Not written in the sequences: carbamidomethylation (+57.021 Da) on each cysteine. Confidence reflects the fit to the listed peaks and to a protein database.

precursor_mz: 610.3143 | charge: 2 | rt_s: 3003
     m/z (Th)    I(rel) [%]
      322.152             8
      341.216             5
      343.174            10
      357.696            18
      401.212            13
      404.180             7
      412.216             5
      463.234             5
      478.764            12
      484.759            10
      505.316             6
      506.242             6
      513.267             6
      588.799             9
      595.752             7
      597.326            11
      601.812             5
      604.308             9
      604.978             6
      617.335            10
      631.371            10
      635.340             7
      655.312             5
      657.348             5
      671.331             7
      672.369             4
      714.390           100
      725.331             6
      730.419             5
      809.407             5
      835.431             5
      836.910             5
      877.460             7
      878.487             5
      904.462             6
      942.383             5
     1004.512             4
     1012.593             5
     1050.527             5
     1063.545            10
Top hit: GVWYPQNISR
ID confidence: 90%
Modifications: none
Theoretical neutral mass: 1218.6146 Da
Intensity explained: 44%
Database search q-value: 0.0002
Stretches of unproven order: G1-V2, Q6-R10
Assigned peaks:
ion	m/z
y6+	714.390
y6++	357.696
b3+	343.174
y8+	1063.545
y5+	617.335
y7+	877.460
b4+	506.242
prec-NH3++	601.812

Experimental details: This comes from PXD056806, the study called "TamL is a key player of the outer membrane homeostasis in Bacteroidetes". Species sampled: Flavobacterium johnsoniae. Sample details: medium: CYE medium. Cleavage enzyme: trypsin. What were the spectra measured on? timsTOF Pro.